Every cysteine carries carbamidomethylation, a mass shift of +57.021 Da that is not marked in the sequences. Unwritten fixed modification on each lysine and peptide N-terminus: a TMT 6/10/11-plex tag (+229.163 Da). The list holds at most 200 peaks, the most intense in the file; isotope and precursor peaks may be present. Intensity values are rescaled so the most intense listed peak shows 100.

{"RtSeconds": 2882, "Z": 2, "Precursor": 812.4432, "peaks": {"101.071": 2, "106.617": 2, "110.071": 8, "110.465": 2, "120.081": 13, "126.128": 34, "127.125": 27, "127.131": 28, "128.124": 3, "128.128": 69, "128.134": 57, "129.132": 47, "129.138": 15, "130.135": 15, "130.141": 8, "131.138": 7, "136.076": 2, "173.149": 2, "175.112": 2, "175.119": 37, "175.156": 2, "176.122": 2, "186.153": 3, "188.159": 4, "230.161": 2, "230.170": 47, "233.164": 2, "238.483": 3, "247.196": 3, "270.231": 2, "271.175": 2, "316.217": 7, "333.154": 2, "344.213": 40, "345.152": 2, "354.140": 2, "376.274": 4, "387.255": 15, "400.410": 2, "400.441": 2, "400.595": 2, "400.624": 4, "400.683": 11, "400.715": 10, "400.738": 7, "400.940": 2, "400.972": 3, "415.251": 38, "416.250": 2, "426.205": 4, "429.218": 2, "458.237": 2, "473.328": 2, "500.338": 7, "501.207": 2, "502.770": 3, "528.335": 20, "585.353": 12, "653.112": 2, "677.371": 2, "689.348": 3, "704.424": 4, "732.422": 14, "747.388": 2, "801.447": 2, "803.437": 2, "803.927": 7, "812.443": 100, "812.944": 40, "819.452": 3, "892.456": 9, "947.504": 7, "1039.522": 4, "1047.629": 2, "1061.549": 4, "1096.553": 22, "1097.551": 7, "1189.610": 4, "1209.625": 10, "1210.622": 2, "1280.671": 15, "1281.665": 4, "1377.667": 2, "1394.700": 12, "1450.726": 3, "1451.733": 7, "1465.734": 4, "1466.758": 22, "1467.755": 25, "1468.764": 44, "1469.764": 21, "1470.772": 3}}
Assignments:
m/z 175.119: y1
m/z 677.371: y6
m/z 892.456: y8
m/z 1039.522: y9
m/z 1096.553: y10
m/z 1209.625: y11
m/z 1280.671: y12
m/z 344.213: b1
m/z 415.251: b2
m/z 528.335: b3
m/z 585.353: b4
m/z 732.422: b5
m/z 819.452: b6
m/z 947.504: b7
m/z 1061.549: b9
m/z 1189.610: b10
m/z 271.175: y2-NH3
m/z 801.447: b6-H2O
m/z 316.217: a1
m/z 387.255: a2
m/z 500.338: a3
m/z 704.424: a5
m/z 803.437: p-H2O 2+
m/z 803.927: p-NH3 2+
m/z 812.443: p 2+
m/z 333.154: int. GQF
m/z 101.071: imm Q
m/z 120.081: imm F
m/z 230.170: cleaved tag
m/z 126.128: tag reporter
m/z 127.125: tag reporter
m/z 127.131: tag reporter
m/z 128.124: tag reporter
m/z 128.128: tag reporter
m/z 128.134: tag reporter
m/z 129.132: tag reporter
m/z 129.138: tag reporter
m/z 130.135: tag reporter
m/z 130.141: tag reporter
m/z 131.138: tag reporter
m/z 176.122: y1 iso1
m/z 416.250: b2 iso1
m/z 812.944: p 2+ iso1
m/z 1097.551: y10 iso1
m/z 1210.622: y11 iso1
m/z 1281.665: y12 iso1
Ranked matches:
#1 NAIGFSQGGQFLR	99%
Formula: C70[13C]4H115N20[15N]O20; Calculated monoisotopic mass: 1622.8732 Da; Error: -0.8 ppm; Intensity explained: 76%; Backbone bonds with an ion: 10 of 12; Protein: Palmitoyl-protein thioesterase 1 (Ppt1, P45479); Taxon: Rattus norvegicus; Measured neutral mass: 1622.872 Da; Termini: one end was not made by the enzyme; Residues whose order the peaks leave open: F11-L12

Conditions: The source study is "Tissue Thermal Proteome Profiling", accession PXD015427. Source organism: Rattus norvegicus. Proteins were proteolysed with trypsin. Data were collected with HCD fragmentation on Q Exactive.